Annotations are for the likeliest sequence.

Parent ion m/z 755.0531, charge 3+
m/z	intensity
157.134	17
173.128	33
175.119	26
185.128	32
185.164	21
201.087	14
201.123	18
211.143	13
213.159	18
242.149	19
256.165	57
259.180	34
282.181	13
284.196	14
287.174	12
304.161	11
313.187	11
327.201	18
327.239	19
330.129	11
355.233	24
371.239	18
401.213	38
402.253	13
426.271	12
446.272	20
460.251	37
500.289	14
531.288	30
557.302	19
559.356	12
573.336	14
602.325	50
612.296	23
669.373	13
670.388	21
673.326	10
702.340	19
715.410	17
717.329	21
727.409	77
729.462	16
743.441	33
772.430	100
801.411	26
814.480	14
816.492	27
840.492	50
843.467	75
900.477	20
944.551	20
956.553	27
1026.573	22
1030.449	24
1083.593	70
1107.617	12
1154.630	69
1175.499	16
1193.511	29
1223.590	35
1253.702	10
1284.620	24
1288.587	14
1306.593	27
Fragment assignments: 173.13 is a2+, 175.12 is y1+, 201.12 is b2+, 287.17 is y5++, 460.25 is y4+, 573.34 is y5+, 743.44 is y7+, 814.48 is y8+
Peptide: SLSSPEADLVFDSTAGLIPTSR
Estimated confidence: fairly high
Calculated monoisotopic mass: 2262.1380 Da | Mass error: -0.2 ppm | Explained intensity: 11% | Cleavages seen: 6 of 21
Probable second peptide in the scan: ALAVAGWLGGLEPVR/2 at m/z 754.93, with 185.13 is b2+, 256.17 is b3+, 355.23 is b4+, 371.24 is y3+, 426.27 is b5+, 669.37 is b7+, 670.39 is y6+, 727.41 is y7+, 840.49 is y8+, 1026.57 is y9+, 1083.59 is y10+, 1154.63 is y11+, 1253.70 is y12+

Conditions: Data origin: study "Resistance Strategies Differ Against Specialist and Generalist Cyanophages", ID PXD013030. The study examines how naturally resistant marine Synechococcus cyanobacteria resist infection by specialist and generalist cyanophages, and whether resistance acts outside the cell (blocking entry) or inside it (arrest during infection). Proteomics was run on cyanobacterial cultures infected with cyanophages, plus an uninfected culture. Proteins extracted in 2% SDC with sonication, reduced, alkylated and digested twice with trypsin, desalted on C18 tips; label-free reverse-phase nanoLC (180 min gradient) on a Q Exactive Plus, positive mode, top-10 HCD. Sample details: organism: Synechococcus; treatment: uninfected. Peptides were generated by digestion with trypsin. Fragmentation by HCD.